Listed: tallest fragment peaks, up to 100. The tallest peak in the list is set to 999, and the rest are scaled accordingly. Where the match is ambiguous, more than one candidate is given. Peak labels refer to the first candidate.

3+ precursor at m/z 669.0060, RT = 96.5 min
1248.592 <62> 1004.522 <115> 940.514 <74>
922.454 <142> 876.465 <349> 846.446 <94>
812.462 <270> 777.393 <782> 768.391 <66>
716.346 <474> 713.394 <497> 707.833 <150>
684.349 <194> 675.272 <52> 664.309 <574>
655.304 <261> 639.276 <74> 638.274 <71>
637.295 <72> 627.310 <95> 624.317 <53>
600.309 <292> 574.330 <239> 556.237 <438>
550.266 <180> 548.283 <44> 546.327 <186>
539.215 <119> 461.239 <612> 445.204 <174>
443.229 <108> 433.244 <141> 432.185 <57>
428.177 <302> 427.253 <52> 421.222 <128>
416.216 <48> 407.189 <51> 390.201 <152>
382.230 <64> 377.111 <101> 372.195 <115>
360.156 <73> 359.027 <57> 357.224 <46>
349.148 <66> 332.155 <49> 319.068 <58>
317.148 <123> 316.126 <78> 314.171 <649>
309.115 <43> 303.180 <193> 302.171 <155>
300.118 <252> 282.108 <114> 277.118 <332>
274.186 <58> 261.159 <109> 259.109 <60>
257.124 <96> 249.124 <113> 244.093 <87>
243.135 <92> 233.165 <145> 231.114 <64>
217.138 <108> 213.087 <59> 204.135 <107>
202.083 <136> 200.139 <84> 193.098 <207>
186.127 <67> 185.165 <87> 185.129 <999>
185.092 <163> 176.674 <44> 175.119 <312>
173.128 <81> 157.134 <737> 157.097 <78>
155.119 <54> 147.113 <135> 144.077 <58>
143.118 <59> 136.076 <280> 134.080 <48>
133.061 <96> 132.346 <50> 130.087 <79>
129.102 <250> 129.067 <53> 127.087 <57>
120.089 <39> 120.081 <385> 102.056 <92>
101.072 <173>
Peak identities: {"101.072": "Q immonium", "102.056": "E immonium", "120.081": "F immonium", "157.097": "int PS-CO", "157.134": "a2", "175.119": "y1", "185.092": "int PS", "185.129": "b2", "233.165": "int FI-CO", "243.135": "int LE", "244.093": "int DQ", "249.124": "int EF-CO", "257.124": "int QQ", "259.109": "int EF-H2O", "261.159": "int FI", "274.186": "y2", "277.118": "int EF", "282.108": "int PSD-H2O", "300.118": "int PSD", "314.171": "b3", "357.224": "y3-CH4SO", "372.195": "int LEF-H2O", "390.201": "int LEF", "421.222": "y3", "428.177": "int PSDQ", "433.244": "a4", "443.229": "b4-H2O", "461.239": "b4", "546.327": "a5", "550.266": "y4", "556.237": "int PSDQQ", "574.330": "b5", "600.309": "y5-CH4SO", "655.304": "int PSDQQV", "664.309": "y5", "684.349": "y12-CH4SO^2", "707.833": "y12-NH3^2", "713.394": "y6-CH4SO", "716.346": "y12^2", "777.393": "y6", "812.462": "y7-CH4SO", "876.465": "y7", "1004.522": "y8"}
Ranked matches:
#1 ALEFIPSDQQVINEM[+15.9949]VR: 0.99
Monoisotopic mass: 2003.9986 Da
Mass error: -1.2 ppm
Matched intensity: 71%
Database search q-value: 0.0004
Protein match: Isoform 2 of Pumilio homolog 1 (PUM1, Q14671-2)
Position in protein: 915-931
Order not shown by the fragments: A1-L2, P6-Q9

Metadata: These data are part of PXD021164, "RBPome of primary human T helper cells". The sample was obtained from Homo sapiens. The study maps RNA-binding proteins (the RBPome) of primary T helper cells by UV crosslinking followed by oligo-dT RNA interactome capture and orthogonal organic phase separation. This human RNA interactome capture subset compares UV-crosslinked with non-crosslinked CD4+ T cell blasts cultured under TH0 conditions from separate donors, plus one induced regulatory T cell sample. Digestion of the proteins employed trypsin. Instrument = Q Exactive HF; fragmentation = HCD.